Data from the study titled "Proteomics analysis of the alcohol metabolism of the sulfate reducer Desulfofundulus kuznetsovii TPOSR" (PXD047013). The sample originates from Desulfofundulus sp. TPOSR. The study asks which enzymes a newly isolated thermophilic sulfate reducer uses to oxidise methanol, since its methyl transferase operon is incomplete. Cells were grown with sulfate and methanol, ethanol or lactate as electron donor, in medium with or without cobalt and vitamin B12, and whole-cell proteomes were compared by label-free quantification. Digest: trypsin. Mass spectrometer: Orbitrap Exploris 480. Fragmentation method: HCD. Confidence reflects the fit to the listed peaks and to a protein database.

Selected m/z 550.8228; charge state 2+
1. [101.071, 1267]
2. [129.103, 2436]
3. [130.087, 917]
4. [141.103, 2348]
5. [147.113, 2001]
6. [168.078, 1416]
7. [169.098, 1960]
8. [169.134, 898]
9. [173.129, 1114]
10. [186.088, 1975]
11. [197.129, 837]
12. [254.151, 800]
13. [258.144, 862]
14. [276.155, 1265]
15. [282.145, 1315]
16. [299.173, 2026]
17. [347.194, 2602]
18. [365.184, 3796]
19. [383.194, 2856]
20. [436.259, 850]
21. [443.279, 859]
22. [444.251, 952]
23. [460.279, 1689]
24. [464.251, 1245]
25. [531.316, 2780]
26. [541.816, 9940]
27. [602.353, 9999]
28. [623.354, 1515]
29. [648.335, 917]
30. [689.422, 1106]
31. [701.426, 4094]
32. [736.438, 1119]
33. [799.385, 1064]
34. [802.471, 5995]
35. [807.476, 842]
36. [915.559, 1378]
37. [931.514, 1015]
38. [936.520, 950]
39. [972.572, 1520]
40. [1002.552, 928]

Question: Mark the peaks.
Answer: [(101.071, "a1"), (129.103, "y1-H2O"), (130.087, "y1-NH3"), (147.113, "y1"), (168.078, "b2-H2O"), (186.088, "b2"), (258.144, "y2-H2O"), (276.155, "y2"), (282.145, "b3-NH3"), (299.173, "b3"), (347.194, "y3"), (383.194, "b4-NH3"), (460.279, "y4"), (531.316, "y5"), (541.816, "parent-H2O^2+"), (602.353, "y6"), (623.354, "b7-H2O"), (701.426, "y7"), (736.438, "b8-H2O"), (802.471, "y8"), (807.476, "b9-H2O"), (915.559, "y9"), (936.520, "b10-H2O"), (972.572, "y10")]

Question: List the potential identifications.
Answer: QGLTVAALAEK
Reliability: 99%

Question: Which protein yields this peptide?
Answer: Predicted transcription factor, homolog of eukaryotic MBF1 (SAMN02745219_02118, A0A1M6HVD3, Desulfofundulus thermosubterraneus), residues 149 to 159.